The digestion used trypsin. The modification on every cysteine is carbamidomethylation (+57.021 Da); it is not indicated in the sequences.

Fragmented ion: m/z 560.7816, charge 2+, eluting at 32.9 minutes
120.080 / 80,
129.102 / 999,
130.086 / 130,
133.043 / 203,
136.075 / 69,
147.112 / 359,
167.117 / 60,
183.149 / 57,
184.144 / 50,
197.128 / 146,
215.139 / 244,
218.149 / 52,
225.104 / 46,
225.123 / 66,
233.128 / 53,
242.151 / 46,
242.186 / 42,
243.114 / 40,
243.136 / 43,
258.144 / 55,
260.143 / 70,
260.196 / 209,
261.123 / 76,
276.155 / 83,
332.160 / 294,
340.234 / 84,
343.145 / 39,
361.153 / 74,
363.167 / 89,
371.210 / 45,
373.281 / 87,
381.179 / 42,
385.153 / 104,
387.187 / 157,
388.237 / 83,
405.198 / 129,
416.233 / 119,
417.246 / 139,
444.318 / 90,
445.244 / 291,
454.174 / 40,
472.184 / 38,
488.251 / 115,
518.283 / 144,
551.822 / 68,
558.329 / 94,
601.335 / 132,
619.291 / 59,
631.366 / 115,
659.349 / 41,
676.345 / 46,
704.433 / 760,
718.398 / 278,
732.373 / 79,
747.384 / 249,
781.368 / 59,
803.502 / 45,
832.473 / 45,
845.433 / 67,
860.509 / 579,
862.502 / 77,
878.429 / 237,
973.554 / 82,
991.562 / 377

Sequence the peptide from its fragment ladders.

The neutral mass of the precursor (m/z 560.7816, 2+) is 1119.549 Da.

The y series goes from the C-terminus, and its starting value is water plus a proton (19.018):
y1 147.112: +128.094 = K
y2 276.155: +129.043 = E
y3 405.198: +129.043 = E
y4 518.283: +113.085 = L/I
y5 631.366: +113.083 = L/I
y6 718.398: +87.032 = S
y7 878.429: +160.031 = C(+57.02)
Gap from the last y ion to MH+: 242.13 = a gap that may be E + L/I, or K + N (this step gives no order)

These singly charged ions give only part of the sequence: [242.13 Da]CSLLEEK. Any L could be I.

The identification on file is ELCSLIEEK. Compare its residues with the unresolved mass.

Gap 242.13 -> EL (242.127)
Whole peptide: calculated 1119.548 Da, measured 1119.549.

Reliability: near certain
Annotation: y1-H2O at 129.102, y1-NH3 at 130.086, imm. C(cam) at 133.043, y1 at 147.112, a2 at 215.139, b2-H2O at 225.123, b2 at 243.136, y2-H2O at 258.144, y2 at 276.155, internal LCS-H2O at 343.145, internal LCS at 361.153, b3-H2O at 385.153, y3-H2O at 387.187, y3 at 405.198, b4-H2O at 472.184, y4 at 518.283, y5 at 631.366, y6 at 718.398, y7 at 878.429